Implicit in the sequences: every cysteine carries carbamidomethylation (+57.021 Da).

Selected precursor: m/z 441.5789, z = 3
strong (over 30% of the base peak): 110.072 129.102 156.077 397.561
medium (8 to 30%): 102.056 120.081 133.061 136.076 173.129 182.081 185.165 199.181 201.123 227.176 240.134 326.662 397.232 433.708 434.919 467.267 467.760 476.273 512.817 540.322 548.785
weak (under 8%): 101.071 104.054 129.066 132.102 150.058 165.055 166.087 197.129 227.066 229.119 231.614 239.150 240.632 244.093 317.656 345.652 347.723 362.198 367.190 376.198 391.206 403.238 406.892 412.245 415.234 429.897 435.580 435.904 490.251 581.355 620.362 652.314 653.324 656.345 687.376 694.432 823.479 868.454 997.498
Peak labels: 101.071 -> imm Q, 102.056 -> imm E, 110.072 -> imm H, 156.077 -> y1, 227.066 -> b2-17, 244.093 -> b2, 347.723 -> y6^2+, 403.238 -> y7-18^2+, 412.245 -> y7^2+, 435.580 -> parent-18^3+, 435.904 -> parent-17^3+, 467.267 -> y8-18^2+, 467.760 -> y8-17^2+, 476.273 -> y8^2+, 540.322 -> y9^2+, 581.355 -> y5, 694.432 -> y6, 823.479 -> y7
Possible peptides:
* DQKQELGRVIH (near certain)
Share of listed intensity explained: 29%; Bonds covered: 6 of 10; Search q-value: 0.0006; Precursor neutral mass: 1321.715 Da

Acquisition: Source species: Homo sapiens. Recorded for this sample: material: prefrontal cortex, sarkosyl-insoluble filament extract; clinical group: FTLD-TDP type C; extract: sarkosyl-insoluble, chymotrypsin digest; fraction: 3. Enzyme used for proteolysis: chymotrypsin. The instrument was Q Exactive Plus, and the fragmentation method was HCD.